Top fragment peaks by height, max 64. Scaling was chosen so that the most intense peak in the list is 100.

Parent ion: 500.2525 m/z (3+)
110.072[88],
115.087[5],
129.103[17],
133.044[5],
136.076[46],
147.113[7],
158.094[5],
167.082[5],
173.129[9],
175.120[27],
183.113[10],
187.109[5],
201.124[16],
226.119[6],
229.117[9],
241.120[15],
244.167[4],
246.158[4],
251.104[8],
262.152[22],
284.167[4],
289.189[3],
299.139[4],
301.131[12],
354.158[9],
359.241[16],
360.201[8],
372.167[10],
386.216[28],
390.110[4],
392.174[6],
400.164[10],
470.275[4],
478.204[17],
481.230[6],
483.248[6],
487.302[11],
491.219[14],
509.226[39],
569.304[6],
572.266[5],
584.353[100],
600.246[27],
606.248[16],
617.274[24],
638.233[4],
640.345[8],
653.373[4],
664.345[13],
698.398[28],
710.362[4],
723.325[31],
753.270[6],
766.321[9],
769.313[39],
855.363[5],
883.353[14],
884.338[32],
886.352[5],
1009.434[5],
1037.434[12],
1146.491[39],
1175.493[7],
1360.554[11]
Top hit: KVC[Carbamidomethyl]DNPSNPQLAR [confident, 99%]
Monoisotopic mass: 1497.7358 Da; Precursor mass error: -0.1 ppm; Matched intensity: 28%; Stretches of unproven order: K1-N5, P6-S7
Peak labels:
110.072[88] unassigned,
115.087[5] unassigned,
129.103[17] unassigned,
133.044[5] C(cam) immonium,
136.076[46] unassigned,
147.113[7] unassigned,
158.094[5] y1-NH3,
167.082[5] unassigned,
173.129[9] unassigned,
175.120[27] y1,
183.113[10] unassigned,
187.109[5] unassigned,
201.124[16] unassigned,
226.119[6] unassigned,
229.117[9] unassigned,
241.120[15] unassigned,
244.167[4] unassigned,
246.158[4] y2,
251.104[8] unassigned,
262.152[22] unassigned,
284.167[4] y5-NH3++,
289.189[3] unassigned,
299.139[4] NPS internal,
301.131[12] unassigned,
354.158[9] unassigned,
359.241[16] y3,
360.201[8] unassigned,
372.167[10] unassigned,
386.216[28] unassigned,
390.110[4] C[Carbamidomethyl]DN internal,
392.174[6] b7-H2O++,
400.164[10] unassigned,
470.275[4] y4-NH3,
478.204[17] unassigned,
481.230[6] unassigned,
483.248[6] unassigned,
487.302[11] y4,
491.219[14] unassigned,
509.226[39] unassigned,
569.304[6] unassigned,
572.266[5] unassigned,
584.353[100] y5,
600.246[27] b5-NH3,
606.248[16] unassigned,
617.274[24] b5,
638.233[4] unassigned,
640.345[8] unassigned,
653.373[4] unassigned,
664.345[13] unassigned,
698.398[28] y6,
710.362[4] unassigned,
723.325[31] unassigned,
753.270[6] unassigned,
766.321[9] unassigned,
769.313[39] unassigned,
855.363[5] unassigned,
883.353[14] unassigned,
884.338[32] unassigned,
886.352[5] unassigned,
1009.434[5] unassigned,
1037.434[12] unassigned,
1146.491[39] unassigned,
1175.493[7] unassigned,
1360.554[11] unassigned

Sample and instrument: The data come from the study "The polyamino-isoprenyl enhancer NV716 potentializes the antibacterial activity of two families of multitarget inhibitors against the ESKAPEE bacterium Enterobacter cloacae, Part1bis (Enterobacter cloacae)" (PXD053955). The biological source of the sample is Enterobacter cloacae. The study tests whether the membrane-permeabilizing enhancer NV716 lets oxadiazolone (OX) and cyclipostin/cyclophostin (CyC) inhibitors act on Enterobacter cloacae. It identifies their protein targets by click-chemistry activity-based protein profiling. Cultures were treated with alkyne probes iBPyneOX or CyC32yne plus NV716, or DMSO plus NV716 as the control. Biotin-clicked proteins were enriched on streptavidin and compared by label-free quantification. The sample: strain: ATCC 23355; material: cell lysate; extract: streptavidin enrichment of click-labelled proteins. Digested with trypsin. What were the spectra measured on? Q Exactive Plus. Note that fragments of known charge are reported as if singly charged.